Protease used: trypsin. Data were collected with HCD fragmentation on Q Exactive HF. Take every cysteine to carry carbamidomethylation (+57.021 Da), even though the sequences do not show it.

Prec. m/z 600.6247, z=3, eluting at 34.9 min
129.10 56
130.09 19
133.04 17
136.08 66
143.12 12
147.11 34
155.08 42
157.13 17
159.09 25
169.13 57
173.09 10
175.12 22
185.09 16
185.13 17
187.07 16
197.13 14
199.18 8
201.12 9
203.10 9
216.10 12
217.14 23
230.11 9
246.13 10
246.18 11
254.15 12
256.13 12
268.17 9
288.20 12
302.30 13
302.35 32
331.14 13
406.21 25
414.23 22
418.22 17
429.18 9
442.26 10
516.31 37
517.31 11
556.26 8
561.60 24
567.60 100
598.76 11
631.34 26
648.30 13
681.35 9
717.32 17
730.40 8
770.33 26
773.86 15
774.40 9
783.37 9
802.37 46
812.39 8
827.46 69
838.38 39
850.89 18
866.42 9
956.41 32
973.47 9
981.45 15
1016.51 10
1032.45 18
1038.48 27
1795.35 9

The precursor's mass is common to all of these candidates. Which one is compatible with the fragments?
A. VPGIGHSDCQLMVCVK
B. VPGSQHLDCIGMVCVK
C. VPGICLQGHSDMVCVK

C, that is, VPGICLQGHSDMVCVK. The number of matched b and y ions is 10 for A, 9 for B and 12 for C.

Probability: 99%
What each peak is:
m/z 129.10: y1-H2O
m/z 130.09: y1-NH3
m/z 133.04: immonium C(cam)
m/z 147.11: y1
m/z 169.13: a2
m/z 197.13: b2
m/z 246.18: y2
m/z 254.15: b3
m/z 268.17: internal-PGI
m/z 331.14: internal-GIC
m/z 406.21: y3
m/z 567.60: y15+++
m/z 648.30: b12++
m/z 717.32: y12++
m/z 773.86: y13++
m/z 802.37: y14++
m/z 838.38: y7
m/z 850.89: y15++
m/z 1032.45: y9